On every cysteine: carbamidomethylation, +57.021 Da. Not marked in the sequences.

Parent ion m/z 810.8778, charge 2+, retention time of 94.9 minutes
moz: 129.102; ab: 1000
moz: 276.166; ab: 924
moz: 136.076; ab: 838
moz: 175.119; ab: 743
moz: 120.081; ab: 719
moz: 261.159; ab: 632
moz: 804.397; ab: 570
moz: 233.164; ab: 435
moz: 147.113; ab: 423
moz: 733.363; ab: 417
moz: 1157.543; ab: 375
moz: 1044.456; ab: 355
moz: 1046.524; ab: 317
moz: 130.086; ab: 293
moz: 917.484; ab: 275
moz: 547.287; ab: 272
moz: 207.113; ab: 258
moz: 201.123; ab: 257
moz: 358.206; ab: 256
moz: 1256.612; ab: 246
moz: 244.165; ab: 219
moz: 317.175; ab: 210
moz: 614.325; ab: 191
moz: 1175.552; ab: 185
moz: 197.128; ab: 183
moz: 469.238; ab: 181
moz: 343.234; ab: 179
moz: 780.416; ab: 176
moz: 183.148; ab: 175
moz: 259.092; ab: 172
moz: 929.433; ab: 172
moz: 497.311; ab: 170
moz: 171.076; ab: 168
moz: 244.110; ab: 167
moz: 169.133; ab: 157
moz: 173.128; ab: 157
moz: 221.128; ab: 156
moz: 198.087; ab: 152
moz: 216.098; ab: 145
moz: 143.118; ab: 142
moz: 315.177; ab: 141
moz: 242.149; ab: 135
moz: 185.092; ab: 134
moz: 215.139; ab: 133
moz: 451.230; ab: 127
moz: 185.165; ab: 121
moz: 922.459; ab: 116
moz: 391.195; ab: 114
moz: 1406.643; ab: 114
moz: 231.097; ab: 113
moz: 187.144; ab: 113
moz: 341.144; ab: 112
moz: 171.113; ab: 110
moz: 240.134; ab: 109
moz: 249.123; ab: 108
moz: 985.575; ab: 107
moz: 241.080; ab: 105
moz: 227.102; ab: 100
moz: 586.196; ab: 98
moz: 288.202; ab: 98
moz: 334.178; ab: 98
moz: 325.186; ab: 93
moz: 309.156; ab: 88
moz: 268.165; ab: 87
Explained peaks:
- y1 +R, 175.119
- y2 +T, 276.166
- y3 +D, 391.195
- y5 +GV, 547.287
- y6 +W, 733.363
- y7 +A, 804.397
- y8 +L, 917.484
- y9 +E, 1046.524
- b2 +QS, 216.098
- b2-H2O, 198.087
Candidate: QSTEEELAWGVDTR
Chance of being right: 99%
Theoretical neutral mass: 1619.7427 Da; Error: -1.0 ppm; Matched intensity: 25%; Cleavages seen: 9 of 13; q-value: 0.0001; Protein's organism: Schistosoma mansoni; Precursor neutral mass: 1619.741 Da

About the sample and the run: The sample analysed here came from Schistosoma mansoni. For digestion, trypsin was used.